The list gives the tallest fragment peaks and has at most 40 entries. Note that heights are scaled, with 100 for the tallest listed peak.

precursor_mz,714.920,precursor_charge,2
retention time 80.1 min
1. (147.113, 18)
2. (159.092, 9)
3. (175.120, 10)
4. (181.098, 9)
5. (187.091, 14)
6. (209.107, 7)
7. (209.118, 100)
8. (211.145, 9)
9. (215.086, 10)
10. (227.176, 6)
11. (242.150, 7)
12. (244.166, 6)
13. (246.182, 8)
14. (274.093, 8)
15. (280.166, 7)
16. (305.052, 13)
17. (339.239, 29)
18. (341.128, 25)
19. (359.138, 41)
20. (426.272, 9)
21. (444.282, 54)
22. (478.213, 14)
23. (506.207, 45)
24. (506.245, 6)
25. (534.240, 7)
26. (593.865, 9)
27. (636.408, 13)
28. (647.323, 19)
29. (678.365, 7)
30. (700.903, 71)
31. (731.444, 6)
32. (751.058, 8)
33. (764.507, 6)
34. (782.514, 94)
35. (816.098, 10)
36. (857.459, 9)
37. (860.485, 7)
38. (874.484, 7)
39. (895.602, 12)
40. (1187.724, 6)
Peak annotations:
* 147.113 = y1
* 246.182 = y2
* 444.282 = y4
* 782.514 = y7
* 895.602 = y8
* 534.240 = b5
* 647.323 = b6
* 857.459 = b8
* 426.272 = y4-H2O
* 764.507 = y7-H2O
* 506.245 = a5
* 339.239 = int. PLK
* 636.408 = int. PLKPTV
ID: M(+15.99)LS(-18.01)GFIPLKPTVK (prob. 65%)
Measured neutral mass: 1427.825 Da

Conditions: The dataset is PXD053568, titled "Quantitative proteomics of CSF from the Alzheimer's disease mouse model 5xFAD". The analysed material came from Mus musculus. Recorded for this sample: material: cerebrospinal fluid. Digestion: trypsin. Recorded with HCD fragmentation (instrument: Q Exactive HF).